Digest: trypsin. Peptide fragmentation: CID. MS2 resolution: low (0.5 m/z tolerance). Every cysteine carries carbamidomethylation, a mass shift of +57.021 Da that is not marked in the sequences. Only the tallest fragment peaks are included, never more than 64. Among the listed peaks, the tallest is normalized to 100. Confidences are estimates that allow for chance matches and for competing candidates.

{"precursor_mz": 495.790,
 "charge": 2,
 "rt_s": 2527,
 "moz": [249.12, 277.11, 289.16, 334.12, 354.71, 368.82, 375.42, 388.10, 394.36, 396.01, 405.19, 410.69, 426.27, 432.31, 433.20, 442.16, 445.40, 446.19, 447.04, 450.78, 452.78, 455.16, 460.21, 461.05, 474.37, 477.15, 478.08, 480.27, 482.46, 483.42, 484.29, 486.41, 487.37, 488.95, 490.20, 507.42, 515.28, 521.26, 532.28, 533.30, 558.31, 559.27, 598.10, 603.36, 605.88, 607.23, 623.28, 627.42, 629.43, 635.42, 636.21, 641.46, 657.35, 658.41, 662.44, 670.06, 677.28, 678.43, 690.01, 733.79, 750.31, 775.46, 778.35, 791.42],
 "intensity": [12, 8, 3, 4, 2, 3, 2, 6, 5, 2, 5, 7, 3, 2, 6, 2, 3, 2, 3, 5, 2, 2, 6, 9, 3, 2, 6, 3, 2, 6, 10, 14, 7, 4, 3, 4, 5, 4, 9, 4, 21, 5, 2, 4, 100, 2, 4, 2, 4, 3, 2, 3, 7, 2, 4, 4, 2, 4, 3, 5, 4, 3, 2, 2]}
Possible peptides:
1. LGYVGIVNR (0.99)
Formula: C45H75N13O12 | Monoisotopic mass: 989.5658 Da | Share of listed intensity explained: 22% | Backbone bonds with an ion: 5 of 8 | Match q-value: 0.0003 | Observed mass: 989.565 Da | Order not fixed by the main ion series: L1-Y3, N8-R9
Ion assignments:
289.16: y2
388.10: y3
558.31: y5
657.35: y6
334.12: b3
433.20: b4
490.20: b5
603.36: b6
484.29: y4-17
486.41: precursor-18(2+)
559.27: y5 isotope
658.41: y6 isotope